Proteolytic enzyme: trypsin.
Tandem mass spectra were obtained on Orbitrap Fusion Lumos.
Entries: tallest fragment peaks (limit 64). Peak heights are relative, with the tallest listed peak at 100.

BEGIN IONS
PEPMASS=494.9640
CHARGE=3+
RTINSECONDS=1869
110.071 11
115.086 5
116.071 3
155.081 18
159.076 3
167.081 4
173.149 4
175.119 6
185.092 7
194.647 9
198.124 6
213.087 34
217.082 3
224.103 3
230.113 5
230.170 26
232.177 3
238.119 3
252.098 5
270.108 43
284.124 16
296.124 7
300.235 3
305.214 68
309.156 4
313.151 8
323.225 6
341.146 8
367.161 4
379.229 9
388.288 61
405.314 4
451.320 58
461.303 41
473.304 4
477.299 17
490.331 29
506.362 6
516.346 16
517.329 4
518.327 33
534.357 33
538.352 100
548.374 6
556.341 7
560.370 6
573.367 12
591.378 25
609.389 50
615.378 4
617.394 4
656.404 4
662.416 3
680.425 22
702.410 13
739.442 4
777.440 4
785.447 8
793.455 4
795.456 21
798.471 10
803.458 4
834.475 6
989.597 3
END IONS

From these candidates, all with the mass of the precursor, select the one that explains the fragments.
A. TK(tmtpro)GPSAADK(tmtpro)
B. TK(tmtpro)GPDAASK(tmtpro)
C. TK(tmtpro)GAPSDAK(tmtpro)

Chosen: B (TK(tmtpro)GPDAASK(tmtpro)). Matched b and y ions per candidate: 4 for A, 8 for B and 4 for C.

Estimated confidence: 0.99
Peak identities: {"230.113": "AAS internal", "270.108": "GPD internal", "284.124": "PDA internal", "305.214": "whole tag", "341.146": "GPDA internal", "451.320": "y1", "506.362": "a2", "516.346": "b2-H2O", "517.329": "b2-NH3", "534.357": "b2", "538.352": "y2", "573.367": "b3-H2O", "591.378": "b3", "609.389": "y3", "662.416": "y4-H2O", "680.425": "y4", "702.410": "K(tmtpro)GPD internal", "777.440": "y5-H2O", "785.447": "b5-H2O", "795.456": "y5", "803.458": "b5"}